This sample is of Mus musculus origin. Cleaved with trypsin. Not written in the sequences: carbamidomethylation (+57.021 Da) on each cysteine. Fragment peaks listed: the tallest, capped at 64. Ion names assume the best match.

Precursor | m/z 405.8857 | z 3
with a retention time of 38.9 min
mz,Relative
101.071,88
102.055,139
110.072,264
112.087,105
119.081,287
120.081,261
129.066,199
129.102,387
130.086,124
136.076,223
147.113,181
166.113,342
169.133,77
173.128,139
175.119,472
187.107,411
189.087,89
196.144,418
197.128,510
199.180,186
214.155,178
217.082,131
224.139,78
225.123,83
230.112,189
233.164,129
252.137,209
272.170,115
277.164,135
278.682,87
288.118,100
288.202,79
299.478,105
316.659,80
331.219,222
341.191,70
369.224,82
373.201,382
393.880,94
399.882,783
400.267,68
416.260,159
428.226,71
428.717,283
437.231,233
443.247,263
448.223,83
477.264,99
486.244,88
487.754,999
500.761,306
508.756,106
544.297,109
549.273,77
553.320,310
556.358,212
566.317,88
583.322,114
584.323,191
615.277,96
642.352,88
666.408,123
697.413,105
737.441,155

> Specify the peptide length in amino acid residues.
It has 10 residues.

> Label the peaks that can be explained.
a1 at 101.071, imm. E at 102.055, imm. R-NH3 at 112.087, y2++ at 166.113, y1 at 175.119, a2 at 214.155, b2-H2O at 224.139, b2-NH3 at 225.123, y4++ at 252.137, y5++ at 316.659, y2 at 331.219, y6++ at 373.201, precursor-H2O+++ at 399.882, y7-H2O++ at 428.226, y7-NH3++ at 428.717, y7++ at 437.231, y4-NH3 at 486.244, y8++ at 487.754, y9++ at 544.297, y5-NH3 at 615.277

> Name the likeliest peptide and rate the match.
QITQLEGDRR
Confidence in the match: 0.99
Other possibilities: none found

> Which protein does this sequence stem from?
Syntaxin-8 (Stx8, O88983), residues 70 to 79.

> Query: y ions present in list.
y1, y2, y4, y5, y6, y7, y8 and y9.